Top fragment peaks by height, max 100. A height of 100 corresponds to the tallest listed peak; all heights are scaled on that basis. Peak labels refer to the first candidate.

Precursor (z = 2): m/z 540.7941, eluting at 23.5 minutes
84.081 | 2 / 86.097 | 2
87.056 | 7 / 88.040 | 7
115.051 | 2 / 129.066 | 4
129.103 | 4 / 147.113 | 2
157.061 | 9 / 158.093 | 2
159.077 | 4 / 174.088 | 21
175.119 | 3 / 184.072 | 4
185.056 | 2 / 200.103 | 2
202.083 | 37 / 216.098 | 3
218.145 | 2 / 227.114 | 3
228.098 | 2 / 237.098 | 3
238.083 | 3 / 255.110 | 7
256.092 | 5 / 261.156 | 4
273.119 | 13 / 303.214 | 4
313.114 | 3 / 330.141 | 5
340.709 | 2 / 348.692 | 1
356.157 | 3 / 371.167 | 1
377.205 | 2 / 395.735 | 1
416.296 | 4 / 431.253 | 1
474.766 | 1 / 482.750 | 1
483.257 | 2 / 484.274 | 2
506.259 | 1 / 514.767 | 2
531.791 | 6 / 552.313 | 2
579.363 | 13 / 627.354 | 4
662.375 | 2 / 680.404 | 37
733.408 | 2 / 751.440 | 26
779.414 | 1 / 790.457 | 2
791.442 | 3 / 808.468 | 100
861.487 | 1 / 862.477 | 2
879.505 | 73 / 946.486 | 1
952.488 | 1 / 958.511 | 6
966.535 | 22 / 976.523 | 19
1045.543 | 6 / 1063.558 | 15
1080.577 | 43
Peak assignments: 808.468: y(7) | 879.505: y(8) | 1080.577: precursor | 680.404: y(5) | 202.083: b(2) | 751.440: y(6) | 966.535: y(9) | 174.088: a(2) | 273.119: b(3) | 579.363: y(4) | 87.056: a(1) | 255.110: b(3)-H2O | 531.791: precursor-H2O^2+ | 330.141: b(4) | 256.092: b(3)-NH3 | 303.214: y(2) | 416.296: y(3) | 159.077: int SA | 129.103: y(1)-H2O | 129.066: int AG | 184.072: b(2)-H2O | 216.098: int SAG | 313.114: b(4)-NH3 | 791.442: y(7)-NH3 | 790.457: y(7)-H2O | 147.113: y(1) | 185.056: b(2)-NH3 | 84.081: immonium K-NH3 | 862.477: y(8)-NH3 | 86.097: immonium L/I | 200.103: int AGA | 340.709: y(5)^2+ | 861.487: y(8)-H2O | 395.735: y(7)-H2O^2+ | 431.253: y(8)-H2O^2+ | 474.766: y(9)-H2O^2+
Candidate: NSAGATYIRK
ID confidence: 0.99
Molecular formula: C46H77N15O15
Explained intensity: 80%
Bond coverage: 9 of 9
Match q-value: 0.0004

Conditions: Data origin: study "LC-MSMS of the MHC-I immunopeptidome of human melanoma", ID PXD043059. The material is from Homo sapiens. The study maps the MHC class I immunopeptidome of human melanoma to identify tumor antigens for immunotherapy. HLA class I-bound peptides were immunopurified and sequenced by LC-MS/MS, and the peptides were identified against sample-specific databases built from RNA-sequencing. The deposited runs come from several melanoma samples (cell lines or tumor tissues), each injected once or twice, with no treatment groups. No protease was used to prepare these peptides. Source instrument: orbitrap.